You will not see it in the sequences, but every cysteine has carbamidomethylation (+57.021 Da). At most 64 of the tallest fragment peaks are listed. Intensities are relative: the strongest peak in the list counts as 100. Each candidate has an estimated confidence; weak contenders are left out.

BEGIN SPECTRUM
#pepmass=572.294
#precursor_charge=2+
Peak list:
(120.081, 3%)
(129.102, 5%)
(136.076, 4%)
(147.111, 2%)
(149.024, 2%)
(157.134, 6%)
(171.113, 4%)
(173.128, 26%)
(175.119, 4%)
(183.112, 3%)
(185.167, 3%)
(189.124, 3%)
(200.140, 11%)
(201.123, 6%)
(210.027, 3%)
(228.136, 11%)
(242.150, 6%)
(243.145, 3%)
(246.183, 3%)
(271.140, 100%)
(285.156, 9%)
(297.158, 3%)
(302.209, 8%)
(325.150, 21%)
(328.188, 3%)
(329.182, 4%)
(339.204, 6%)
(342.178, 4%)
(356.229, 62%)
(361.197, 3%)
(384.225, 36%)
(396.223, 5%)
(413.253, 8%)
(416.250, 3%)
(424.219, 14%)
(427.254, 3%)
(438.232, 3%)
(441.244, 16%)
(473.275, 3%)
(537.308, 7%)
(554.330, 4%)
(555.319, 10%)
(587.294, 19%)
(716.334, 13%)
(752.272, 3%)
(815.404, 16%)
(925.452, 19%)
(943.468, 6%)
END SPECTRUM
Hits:
1. SLQVEPEWR	99%
Modifications: none; Elemental formula: C51H78N14O16; Monoisotopic mass: 1142.5720 Da; Intensity explained: 23%; Cleavages seen: 6 of 8; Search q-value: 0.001; Measured neutral mass: 1142.573 Da; Order not shown by the fragments: S1-L2, P6-E7
Fragment ions:
175.119  y1 +R
361.197  y2 +W
587.294  y4 +PE
716.334  y5 +E
815.404  y6 +V
943.468  y7 +Q
201.123  b2 +SL
329.182  b3 +Q
925.452  y7-H2O
183.112  b2-H2O
173.128  a2

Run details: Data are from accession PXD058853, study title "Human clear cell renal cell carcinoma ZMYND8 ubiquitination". Species of origin: Homo sapiens. Sample conditions: strain: HEK293T; material: cell lysate immunoprecipitate; genotype: overexpression of tagged ZMYND8, ubiquitin and SPOP. Digestion of the proteins employed trypsin. MS instrument: LTQ Orbitrap Elite. The software merged each recognised isotope cluster into one peak at charge 1.